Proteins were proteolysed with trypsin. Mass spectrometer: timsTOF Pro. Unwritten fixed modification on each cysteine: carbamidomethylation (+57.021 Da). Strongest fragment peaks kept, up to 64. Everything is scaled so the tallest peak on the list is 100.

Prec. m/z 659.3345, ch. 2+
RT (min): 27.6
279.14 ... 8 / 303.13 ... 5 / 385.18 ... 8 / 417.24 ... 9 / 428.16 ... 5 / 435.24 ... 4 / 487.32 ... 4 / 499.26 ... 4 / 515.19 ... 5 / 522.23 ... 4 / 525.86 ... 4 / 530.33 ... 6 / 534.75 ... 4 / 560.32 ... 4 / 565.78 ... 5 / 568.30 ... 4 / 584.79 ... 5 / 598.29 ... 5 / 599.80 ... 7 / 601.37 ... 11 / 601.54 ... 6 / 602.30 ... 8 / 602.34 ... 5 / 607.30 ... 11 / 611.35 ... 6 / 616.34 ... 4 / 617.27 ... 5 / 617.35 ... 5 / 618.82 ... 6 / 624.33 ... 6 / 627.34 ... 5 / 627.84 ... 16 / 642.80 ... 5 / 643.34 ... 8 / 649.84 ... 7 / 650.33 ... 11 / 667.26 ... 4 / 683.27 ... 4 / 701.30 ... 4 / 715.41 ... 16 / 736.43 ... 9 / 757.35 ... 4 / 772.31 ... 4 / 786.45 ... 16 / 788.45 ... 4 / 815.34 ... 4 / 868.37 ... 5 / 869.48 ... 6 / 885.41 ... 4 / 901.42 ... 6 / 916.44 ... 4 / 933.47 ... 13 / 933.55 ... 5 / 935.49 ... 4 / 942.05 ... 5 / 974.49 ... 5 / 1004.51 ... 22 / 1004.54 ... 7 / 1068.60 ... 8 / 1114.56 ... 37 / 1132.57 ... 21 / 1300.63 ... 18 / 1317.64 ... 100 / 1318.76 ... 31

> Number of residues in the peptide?
12 amino acid residues.

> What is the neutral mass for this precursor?
(m/z − 1.00728) × 2 = 1316.654 Da.

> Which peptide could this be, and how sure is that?
  NAQAM[+15.9949]ANALLER (99%)

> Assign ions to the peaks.
y3+ 417.24
y4+ 530.33
y5+ 601.37
y6+ 715.41
y7+ 786.45
y8+ 933.47
y9+ 1004.51
y10+ 1132.57
y11++ 602.30
b4+ 385.18
b9+ 901.42
y8-NH3+ 916.44
y10-H2O+ 1114.56
b5-NH3+ 515.19
p-CH4SO++ 627.34
p-H2O++ 650.33

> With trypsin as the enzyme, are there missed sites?
None present.

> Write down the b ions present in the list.
b4 and b9.

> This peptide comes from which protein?
Serine hydroxymethyltransferase, mitochondrial (SHMT2, Q3SZ20), residues 357 to 368.